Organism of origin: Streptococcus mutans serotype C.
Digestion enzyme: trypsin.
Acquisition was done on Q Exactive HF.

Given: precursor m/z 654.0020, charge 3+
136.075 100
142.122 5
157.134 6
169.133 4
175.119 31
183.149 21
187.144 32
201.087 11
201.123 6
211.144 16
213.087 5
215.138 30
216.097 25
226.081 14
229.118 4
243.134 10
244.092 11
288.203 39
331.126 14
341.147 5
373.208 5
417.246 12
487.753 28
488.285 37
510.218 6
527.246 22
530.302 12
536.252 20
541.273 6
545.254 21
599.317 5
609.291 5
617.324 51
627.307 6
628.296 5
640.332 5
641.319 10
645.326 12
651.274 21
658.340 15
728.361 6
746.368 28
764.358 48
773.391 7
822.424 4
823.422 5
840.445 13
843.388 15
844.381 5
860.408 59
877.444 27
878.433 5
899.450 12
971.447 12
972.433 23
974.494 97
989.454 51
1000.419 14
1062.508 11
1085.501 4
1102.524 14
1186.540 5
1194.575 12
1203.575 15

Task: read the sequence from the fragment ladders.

Precursor m/z 654.0020, charge 3+, neutral mass 1958.984 Da.

Reading from the C-terminal end, the y series starts at water plus a proton (19.018):
y1 175.119: +156.101 = R
y2 288.203: +113.084 = L/I
y3 417.246: +129.043 = E
y4 488.285: +71.039 = A
y5 617.324: +129.039 = E
y6 746.368: +129.044 = E
y7 860.408: +114.040 = N
y8 989.454: +129.046 = E
y9 1102.524: +113.070 = L/I
y10 1203.575: +101.051 = T
Between the last y ion and the whole peptide (MH+): 756.42 = a stretch that the mass alone does not identify

b series, read from the N-terminus, beginning at a proton (1.007):
b2 215.138: +214.131 = possibly L/I + T
b? 545.254: +330.116 = a stretch that the mass alone does not identify
b? 658.340: +113.086 = L/I

The complement of y 1203.575 lies 99.08 from b 658.340: V

Partial sequence: <gap 214.131><gap 330.116>LVTLENEEAELR. I and L are not distinguished.

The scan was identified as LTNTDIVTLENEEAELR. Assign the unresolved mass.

LT weighs 214.132, for the gap of 214.131.
NTD weighs 330.118, for the gap of 330.116.
The peptide's calculated mass is 1958.980 Da.

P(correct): 0.99
Marked peaks:
mz,ion
175.119,y1
187.144,a2
201.087,internal-EA
201.123,internal-VT
215.138,b2
216.097,internal-TN
226.081,internal-EN-H2O
229.118,internal-DI
243.134,internal-LE
244.092,internal-EN
288.203,y2
331.126,internal-NTD
417.246,y3
488.285,y4
527.246,b5-H2O
545.254,b5
599.317,y5-H2O
617.324,y5
640.332,b6-H2O
641.319,b6-NH3
658.340,b6
728.361,y6-H2O
746.368,y6
840.445,b8-H2O
843.388,y7-NH3
860.408,y7
971.447,y8-H2O
972.433,y8-NH3
989.454,y8
1085.501,y9-NH3
1102.524,y9
1203.575,y10